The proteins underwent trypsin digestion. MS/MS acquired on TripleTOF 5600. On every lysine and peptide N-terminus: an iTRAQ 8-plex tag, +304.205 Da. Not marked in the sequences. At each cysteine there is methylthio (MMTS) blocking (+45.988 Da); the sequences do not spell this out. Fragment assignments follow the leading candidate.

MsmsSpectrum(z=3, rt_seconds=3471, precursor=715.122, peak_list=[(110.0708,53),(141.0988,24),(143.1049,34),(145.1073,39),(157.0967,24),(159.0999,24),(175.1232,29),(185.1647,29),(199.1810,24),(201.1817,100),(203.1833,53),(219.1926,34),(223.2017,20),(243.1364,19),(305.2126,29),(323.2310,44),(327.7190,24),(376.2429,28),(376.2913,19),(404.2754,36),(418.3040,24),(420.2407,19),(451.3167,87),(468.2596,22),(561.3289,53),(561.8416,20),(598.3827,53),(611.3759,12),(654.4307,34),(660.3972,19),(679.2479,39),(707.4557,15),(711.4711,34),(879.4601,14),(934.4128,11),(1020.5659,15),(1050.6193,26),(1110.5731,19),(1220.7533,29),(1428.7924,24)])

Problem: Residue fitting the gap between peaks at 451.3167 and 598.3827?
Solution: The spacing of 147.0660 matches phenylalanine (F), whose residue mass is 147.0684.

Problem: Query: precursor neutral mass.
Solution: Mass (neutral) 2142.344 Da, computed as (m/z − 1.00728) × 3.

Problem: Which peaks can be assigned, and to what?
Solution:
451.3167 → y1
598.3827 → y2
711.4711 → y3
404.2754 → b1
654.4307 → b3
327.7190 → b3²⁺
376.2429 → b4²⁺
1050.6193 → b7
561.3289 → b8²⁺
1220.7533 → b9
660.3972 → b10²⁺
376.2913 → a1
110.0708 → Imm-H
305.2126 → intact tag

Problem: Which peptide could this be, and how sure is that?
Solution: VLHPLEGAVVIIFK
Probability correct: 99%

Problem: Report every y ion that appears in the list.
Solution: y1, y2 and y3.

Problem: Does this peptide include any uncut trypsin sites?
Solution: None present.

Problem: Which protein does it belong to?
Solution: CD166 antigen (ALCAM, Q13740), residues 176 to 189.